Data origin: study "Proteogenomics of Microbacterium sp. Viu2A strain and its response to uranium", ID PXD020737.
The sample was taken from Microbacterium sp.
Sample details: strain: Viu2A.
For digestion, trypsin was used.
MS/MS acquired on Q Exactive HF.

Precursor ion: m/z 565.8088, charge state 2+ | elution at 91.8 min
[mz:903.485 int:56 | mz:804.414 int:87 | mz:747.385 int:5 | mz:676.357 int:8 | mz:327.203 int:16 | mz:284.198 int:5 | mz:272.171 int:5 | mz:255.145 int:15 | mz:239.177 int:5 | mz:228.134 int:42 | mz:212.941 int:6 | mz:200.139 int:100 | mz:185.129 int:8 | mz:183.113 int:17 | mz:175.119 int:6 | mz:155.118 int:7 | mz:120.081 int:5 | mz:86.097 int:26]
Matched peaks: y1 at 175.119, y2 at 272.171, y5 at 676.357, y6 at 747.385, y7 at 804.414, y8 at 903.485, b2 at 228.134, b3 at 327.203, y2-NH3 at 255.145, a2 at 200.139, immonium L/I at 86.097, immonium F at 120.081
Peptide call: NLVGAFWAPR [99%]
Modifications: none
Formula: C54H79N15O12
Calculated monoisotopic mass: 1129.6033 Da
Matched intensity: 88%
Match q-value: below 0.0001
Protein match: 3-dehydroquinate synthase (aroB, A0AAJ5VEB3)
Protein positions: 155-164
Neutral mass: 1129.603 Da
Stretches of unproven order: N1-L2, F6-A8